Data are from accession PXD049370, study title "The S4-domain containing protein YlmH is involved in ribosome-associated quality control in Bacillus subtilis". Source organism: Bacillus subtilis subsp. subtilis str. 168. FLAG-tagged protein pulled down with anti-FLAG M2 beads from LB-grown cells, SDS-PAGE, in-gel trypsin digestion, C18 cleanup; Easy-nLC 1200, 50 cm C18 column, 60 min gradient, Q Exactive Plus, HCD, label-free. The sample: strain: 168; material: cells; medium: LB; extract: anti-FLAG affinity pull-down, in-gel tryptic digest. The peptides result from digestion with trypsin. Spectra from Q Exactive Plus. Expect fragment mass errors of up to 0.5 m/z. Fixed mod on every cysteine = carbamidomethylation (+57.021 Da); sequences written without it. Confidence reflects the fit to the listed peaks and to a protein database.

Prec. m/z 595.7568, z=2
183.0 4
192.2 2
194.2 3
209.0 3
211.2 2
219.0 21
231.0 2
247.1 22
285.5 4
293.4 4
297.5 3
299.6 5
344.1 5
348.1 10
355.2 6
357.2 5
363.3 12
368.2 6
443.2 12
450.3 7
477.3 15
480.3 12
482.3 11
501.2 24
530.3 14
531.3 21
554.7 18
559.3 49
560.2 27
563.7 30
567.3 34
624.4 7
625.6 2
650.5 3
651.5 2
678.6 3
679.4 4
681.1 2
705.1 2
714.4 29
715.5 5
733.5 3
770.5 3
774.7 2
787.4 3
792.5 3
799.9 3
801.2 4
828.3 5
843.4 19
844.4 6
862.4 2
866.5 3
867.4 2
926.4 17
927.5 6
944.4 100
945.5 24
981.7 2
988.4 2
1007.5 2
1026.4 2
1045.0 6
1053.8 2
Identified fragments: 219.0 a2, 247.1 b2, 348.1 b3, 363.3 y3, 477.3 b4, 567.3 y5, 624.4 b5, 625.6 b5 isotope, 714.4 y6, 715.5 y6 isotope, 828.3 b7, 843.4 y7, 844.4 y7 isotope, 926.4 y8-H2O, 944.4 y8, 945.5 y8 isotope
Best hit: M(ox)VTEFGM(ox)SEK
Match confidence: 99%
Runners-up: nothing close
Calculated mass: 1189.4995 Da | Error: -0.4 ppm | Explained intensity: 48% | From protein: ATP-dependent zinc metalloprotease FtsH (ftsH, P37476) | Protein positions: 510-519 | Species: Bacillus subtilis | Neutral mass: 1189.499 Da | Order not fixed by the main ion series: M1-V2, G6-M7, S8-K10